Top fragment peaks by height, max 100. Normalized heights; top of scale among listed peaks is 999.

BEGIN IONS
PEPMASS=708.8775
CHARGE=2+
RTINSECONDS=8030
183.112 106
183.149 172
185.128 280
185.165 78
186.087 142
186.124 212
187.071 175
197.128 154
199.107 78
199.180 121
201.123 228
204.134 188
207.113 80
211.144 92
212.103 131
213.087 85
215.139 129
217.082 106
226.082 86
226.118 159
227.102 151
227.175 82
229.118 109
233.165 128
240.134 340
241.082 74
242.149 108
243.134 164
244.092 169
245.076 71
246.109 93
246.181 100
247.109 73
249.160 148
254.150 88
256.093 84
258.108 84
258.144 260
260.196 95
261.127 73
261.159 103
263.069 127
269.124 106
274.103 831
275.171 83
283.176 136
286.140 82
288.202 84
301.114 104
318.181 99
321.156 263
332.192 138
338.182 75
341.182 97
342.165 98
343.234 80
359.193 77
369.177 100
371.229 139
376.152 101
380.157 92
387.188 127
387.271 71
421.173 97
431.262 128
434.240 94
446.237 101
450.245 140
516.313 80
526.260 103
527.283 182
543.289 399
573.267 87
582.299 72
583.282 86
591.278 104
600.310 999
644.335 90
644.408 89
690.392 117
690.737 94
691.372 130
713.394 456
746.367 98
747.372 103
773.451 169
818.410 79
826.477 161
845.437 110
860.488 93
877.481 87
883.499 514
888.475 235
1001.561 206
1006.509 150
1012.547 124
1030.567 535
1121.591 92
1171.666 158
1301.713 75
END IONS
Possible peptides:
1. SGEIFGLLGPNGAGK | 99%
Modifications: none | Theoretical neutral mass: 1415.7409 Da | Mass error: -0.3 ppm | Intensity explained: 40% | Cleavages seen: 11 of 14 | Protein's organism: Chlorobaculum tepidum | Stretches of unproven order: S1-E3, G14-K15
Ions assigned:
- 204.134: y2 +GK
- 275.171: y3 +A
- 332.192: y4 +G
- 446.237: y5 +N
- 543.289: y6 +P
- 600.310: y7 +G
- 713.394: y8 +L
- 826.477: y9 +L
- 883.499: y10 +G
- 1030.567: y11 +F
- 274.103: b3 +SGE
- 387.188: b4 +I
- 591.278: b6 +FG
- 186.124: y2-H2O
- 258.144: y3-NH3
- 526.260: y6-NH3
- 583.282: y7-NH3
- 256.093: b3-H2O
- 369.177: b4-H2O
- 573.267: b6-H2O
- 246.109: a3
- 359.193: a4
- 186.087: int GAG
- 269.124: int GPN
- 318.181: int IFG

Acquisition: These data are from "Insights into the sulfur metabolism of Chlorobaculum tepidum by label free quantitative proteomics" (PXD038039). This sample is of Chlorobaculum tepidum TLS origin. Recorded for this sample: material: whole cell lysate; time: 20 hours post incubation. Peptides were generated by digestion with trypsin. Fragmentation mode: HCD.